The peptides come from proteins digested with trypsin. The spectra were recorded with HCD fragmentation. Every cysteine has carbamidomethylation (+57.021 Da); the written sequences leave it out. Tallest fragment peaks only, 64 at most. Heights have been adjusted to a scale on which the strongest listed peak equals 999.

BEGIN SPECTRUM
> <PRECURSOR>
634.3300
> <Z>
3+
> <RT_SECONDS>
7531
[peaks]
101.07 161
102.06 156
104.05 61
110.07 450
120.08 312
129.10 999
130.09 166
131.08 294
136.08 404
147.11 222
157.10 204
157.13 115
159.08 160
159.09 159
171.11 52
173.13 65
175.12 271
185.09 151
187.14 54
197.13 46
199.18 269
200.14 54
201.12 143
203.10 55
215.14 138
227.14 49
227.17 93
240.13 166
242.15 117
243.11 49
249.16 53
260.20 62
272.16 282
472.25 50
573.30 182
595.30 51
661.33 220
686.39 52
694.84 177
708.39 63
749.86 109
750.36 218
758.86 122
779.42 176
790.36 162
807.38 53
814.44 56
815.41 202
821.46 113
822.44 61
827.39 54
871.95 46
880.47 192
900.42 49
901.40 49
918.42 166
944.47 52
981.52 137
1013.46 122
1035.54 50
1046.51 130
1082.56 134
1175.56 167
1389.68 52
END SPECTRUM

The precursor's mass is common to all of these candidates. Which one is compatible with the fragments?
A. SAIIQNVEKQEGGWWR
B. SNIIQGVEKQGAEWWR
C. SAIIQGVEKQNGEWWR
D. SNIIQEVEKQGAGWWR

A; SAIIQNVEKQEGGWWR.

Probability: 99%
Ions assigned:
- 101.07: immonium Q
- 102.06: immonium E
- 131.08: a2
- 159.08: b2
- 159.09: immonium W
- 175.12: y1
- 272.16: b3
- 661.33: y5
- 694.84: y11++
- 749.86: y12-H2O++
- 750.36: y12-NH3++
- 758.86: y12++
- 790.36: y6
- 815.41: y13++
- 871.95: y14++
- 900.42: y7-H2O
- 901.40: y7-NH3
- 918.42: y7
- 1046.51: y8
- 1175.56: y9